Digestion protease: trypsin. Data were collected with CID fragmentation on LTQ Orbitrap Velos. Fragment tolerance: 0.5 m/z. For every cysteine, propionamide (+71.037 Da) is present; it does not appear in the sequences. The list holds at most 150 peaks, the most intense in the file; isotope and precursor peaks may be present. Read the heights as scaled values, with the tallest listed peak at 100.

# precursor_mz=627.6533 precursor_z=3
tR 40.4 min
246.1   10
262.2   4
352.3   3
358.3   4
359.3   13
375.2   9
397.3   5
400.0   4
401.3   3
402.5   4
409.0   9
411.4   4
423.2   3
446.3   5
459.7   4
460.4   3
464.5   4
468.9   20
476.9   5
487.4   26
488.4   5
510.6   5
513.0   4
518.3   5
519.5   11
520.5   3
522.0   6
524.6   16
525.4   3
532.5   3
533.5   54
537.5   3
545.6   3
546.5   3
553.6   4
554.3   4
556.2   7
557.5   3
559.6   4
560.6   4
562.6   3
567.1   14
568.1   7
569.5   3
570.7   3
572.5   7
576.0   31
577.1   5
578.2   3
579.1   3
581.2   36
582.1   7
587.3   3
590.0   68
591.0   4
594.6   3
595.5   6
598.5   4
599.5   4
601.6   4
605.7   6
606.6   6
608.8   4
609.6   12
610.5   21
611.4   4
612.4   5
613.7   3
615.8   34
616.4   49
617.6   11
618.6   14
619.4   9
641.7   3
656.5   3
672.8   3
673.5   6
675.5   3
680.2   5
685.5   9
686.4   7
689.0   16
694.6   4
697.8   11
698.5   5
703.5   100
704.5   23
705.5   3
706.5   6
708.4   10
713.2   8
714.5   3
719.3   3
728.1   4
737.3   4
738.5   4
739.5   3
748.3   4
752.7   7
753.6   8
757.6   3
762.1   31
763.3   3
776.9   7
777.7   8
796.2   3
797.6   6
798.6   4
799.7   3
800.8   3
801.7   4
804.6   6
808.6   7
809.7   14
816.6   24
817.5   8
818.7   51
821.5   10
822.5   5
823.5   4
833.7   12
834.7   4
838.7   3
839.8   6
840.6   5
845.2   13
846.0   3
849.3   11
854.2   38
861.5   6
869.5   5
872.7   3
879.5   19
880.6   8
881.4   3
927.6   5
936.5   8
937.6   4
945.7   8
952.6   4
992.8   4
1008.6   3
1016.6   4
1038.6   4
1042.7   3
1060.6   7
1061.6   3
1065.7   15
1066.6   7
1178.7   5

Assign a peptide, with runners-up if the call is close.
IASHQGNIDELSEQLAR
Reliability: high, 99%
Alternative assignments: none in contention

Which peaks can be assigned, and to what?
y2 = 246.1 | y3 = 359.3 | y7++ = 409.0 | b9++ = 468.9 | y4 = 487.4 | y4 M+1 = 488.4 | b10-H2O++ = 524.6 | b10++ = 533.5 | b11++ = 590.0 | y5 = 616.4 | y5 M+1 = 617.6 | y6-H2O = 685.5 | b13-H2O++ = 689.0 | b13++ = 697.8 | y6 = 703.5 | y6 M+1 = 704.5 | b7 = 708.4 | b14++ = 762.1 | b15-H2O++ = 809.7 | y7 = 816.6 | y7 M+1 = 817.5 | b15++ = 818.7 | b8 = 821.5 | b8 M+1 = 822.5 | b16-H2O++ = 845.2 | y15++ = 849.3 | b16++ = 854.2 | b9 = 936.5 | b9 M+1 = 937.6 | y8 = 945.7 | y9 = 1060.6 | y9 M+1 = 1061.6 | b10 = 1065.7 | b10 M+1 = 1066.6 | b11 = 1178.7

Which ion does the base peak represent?
That peak, m/z 703.5, is y6: the last 6 residues (SEQLAR), charge 1+.

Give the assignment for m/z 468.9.
The ion observed at m/z 468.9 is b9++. It represents the first 9 residues (IASHQGNID), charge 2+.

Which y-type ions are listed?
y2, y3, y4, y5, y6, y7, y8, y9 and y15.